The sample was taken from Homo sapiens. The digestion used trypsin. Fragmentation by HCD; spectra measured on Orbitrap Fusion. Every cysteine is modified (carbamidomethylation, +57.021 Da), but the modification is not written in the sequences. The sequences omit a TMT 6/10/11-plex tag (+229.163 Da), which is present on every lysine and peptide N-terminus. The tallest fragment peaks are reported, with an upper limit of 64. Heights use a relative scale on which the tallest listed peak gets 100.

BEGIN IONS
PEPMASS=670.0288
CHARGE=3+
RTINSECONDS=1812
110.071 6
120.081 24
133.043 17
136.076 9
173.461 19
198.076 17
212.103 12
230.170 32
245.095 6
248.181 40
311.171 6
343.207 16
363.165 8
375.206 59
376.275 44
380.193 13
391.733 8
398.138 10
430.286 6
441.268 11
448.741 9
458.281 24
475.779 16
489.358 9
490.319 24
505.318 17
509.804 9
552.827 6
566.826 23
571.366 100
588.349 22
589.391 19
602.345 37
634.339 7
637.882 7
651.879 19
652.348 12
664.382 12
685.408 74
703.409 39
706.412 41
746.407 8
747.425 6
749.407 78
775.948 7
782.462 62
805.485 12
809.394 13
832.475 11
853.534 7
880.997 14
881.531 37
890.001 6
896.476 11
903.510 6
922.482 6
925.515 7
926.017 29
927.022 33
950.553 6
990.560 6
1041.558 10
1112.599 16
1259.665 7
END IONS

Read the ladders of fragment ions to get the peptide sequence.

Precursor: m/z 670.0288; charge: 3+; neutral mass: 2007.065 Da.

Start at 19.018 (water plus a proton) and follow the y series from the C-terminus:
y1 376.275: +357.257 = K(+229.16)
y2 505.318: +129.043 = E
y3 652.348: +147.030 = M(+15.99)
y4 749.407: +97.059 = P
y5 896.476: +147.069 = F
Step from the final y ion to the whole peptide (MH+): 1111.60 = residues left unassigned

Starting from a proton (1.007), the b series reads from the N-terminus:
b2 458.281: +457.274 = a gap consistent with D + L/I, or E + V, or M + P, after taking off the terminal +229.16
b3 571.366: +113.085 = L/I
b5 782.462: +211.096 = a gap consistent with N + P
b6 881.531: +99.069 = V
b7 1041.558: +160.027 = C(+57.02)
b8 1112.599: +71.041 = A
b9 1259.665: +147.066 = F

From these steps alone: (457.274 Da)L(211.096 Da)VCAFPM[Oxidation]EK. L is written for L/I.

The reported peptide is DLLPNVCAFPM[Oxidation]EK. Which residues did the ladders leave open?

The gap of 457.274 is [TMT6plex]-DL, calculated 457.274.
The gap of 211.096 is PN, calculated 211.096.
The whole peptide comes to 2007.058 Da, against 2007.065 measured.

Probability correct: 95%
Annotation: 376.28 -> y1 | 505.32 -> y2 | 652.35 -> y3 | 749.41 -> y4 | 375.21 -> y4++ | 896.48 -> y5 | 448.74 -> y5++ | 458.28 -> b2 | 571.37 -> b3 | 782.46 -> b5 | 881.53 -> b6 | 1041.56 -> b7 | 1112.60 -> b8 | 1259.67 -> b9 | 634.34 -> y3-H2O | 685.41 -> y4-CH4SO | 343.21 -> y4-CH4SO++ | 832.48 -> y5-CH4SO | 903.51 -> y6-CH4SO | 430.29 -> a2 | 853.53 -> a6 | 212.10 -> int PN | 245.10 -> int PM[Oxidation] | 311.17 -> int PNV | 120.08 -> imm(F) | 133.04 -> imm(C(cam)) | 230.17 -> cleaved tag